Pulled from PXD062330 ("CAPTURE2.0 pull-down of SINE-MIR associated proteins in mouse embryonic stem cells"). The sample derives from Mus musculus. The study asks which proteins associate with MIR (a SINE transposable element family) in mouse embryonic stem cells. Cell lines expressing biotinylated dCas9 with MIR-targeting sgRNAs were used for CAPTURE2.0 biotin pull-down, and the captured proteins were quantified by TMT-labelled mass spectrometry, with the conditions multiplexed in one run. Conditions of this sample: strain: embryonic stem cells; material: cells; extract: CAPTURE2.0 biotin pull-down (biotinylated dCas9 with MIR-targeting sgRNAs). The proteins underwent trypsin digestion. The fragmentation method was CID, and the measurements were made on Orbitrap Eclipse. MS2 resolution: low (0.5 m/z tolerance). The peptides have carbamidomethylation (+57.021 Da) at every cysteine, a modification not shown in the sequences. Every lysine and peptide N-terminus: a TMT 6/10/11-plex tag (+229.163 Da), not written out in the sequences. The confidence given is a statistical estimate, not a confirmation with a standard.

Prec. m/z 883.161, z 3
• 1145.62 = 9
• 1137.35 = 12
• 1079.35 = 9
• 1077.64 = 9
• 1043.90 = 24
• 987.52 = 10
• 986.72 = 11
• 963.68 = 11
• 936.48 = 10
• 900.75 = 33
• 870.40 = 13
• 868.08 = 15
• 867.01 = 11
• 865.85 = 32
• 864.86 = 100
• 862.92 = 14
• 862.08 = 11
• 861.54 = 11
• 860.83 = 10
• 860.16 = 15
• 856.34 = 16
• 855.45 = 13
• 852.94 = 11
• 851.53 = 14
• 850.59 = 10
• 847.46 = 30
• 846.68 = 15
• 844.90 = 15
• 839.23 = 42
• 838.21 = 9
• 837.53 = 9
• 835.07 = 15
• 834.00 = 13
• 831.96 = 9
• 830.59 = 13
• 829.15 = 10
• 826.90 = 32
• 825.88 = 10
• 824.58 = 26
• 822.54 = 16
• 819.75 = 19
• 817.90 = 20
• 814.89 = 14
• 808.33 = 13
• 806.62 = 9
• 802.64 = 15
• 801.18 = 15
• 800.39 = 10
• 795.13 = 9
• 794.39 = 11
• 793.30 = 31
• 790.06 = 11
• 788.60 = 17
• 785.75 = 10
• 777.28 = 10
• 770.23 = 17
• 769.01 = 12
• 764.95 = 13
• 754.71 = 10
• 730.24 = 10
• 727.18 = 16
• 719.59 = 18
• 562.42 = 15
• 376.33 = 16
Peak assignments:
376.33	y1+ +K
562.42	y2+ +W
788.60	y4+ +LL
900.75	y15++
719.59	b5+
1145.62	b9+
824.58	b15++
864.86	b16-H2O++
1043.90	b19++ or y18++
Peptide call: FSPTGEILASGGDDAVILLWK - fairly high, 90%
Mods: only the fixed ones; Molecular formula: C117[13C]8H197N25[15N]2O35; Theoretical neutral mass: 2646.4674 Da; Share of listed intensity explained: 25%; Cleavages seen: 7 of 20; Taxon: Mus musculus; Residues the ladder does not order: F1-G5, I7-A9, S10-A15, V16-I17